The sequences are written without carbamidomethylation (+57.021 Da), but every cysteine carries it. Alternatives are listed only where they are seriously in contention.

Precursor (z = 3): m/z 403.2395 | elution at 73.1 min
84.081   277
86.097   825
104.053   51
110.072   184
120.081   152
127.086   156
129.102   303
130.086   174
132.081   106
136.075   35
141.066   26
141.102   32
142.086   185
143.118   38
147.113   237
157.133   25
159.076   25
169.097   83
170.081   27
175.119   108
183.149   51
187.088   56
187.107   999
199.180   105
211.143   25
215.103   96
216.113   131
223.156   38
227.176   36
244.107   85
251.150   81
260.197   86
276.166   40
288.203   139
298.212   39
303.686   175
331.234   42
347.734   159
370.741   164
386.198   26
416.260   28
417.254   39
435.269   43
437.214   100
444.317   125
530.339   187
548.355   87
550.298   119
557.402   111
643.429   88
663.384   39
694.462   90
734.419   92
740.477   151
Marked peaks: 147.113 is y1, 260.197 is y2, 331.234 is y3, 444.317 is y4, 557.402 is y5, 694.462 is y6, 347.734 is y6^2, 215.103 is b2, 129.102 is y1-H2O, 130.086 is y1-NH3, 187.107 is a2, 199.180 is internal-IL-CO, 223.156 is internal-IH-CO, 227.176 is internal-IL, 251.150 is internal-IH, 298.212 is internal-ILA, 435.269 is internal-HILA, 437.214 is internal-ADIH, 84.081 is immonium K-NH3, 86.097 is immonium L/I, 110.072 is immonium H
Peptide call: DVADIHILALK [0.99]
Theoretical neutral mass: 1206.6972 Da
Share of listed intensity explained: 60%
Protein match: NAD-dependent epimerase/dehydratase domain-containing protein (SMU_383c, Q8DVT4)
Position in protein: 225-235
Residues whose order the peaks leave open: D1-V2, A3-I5
Likely interfering peptide: GWLLPIINKR (3+, m/z 403.92): 175.119 is y1, 244.107 is b2, 417.254 is y3, 530.339 is y4, 643.429 is y5, 740.477 is y6

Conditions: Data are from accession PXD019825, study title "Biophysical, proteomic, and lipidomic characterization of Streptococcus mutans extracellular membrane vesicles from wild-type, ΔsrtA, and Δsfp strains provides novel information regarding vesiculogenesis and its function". Organism of origin: Streptococcus mutans serotype C. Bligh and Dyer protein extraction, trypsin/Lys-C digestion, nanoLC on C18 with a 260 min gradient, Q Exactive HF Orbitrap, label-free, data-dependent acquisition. The sample: material: cytoplasmic membrane; medium: Terleckyj defined medium; genotype: wild type. The proteins had been digested by trypsin. Spectra from Q Exactive HF.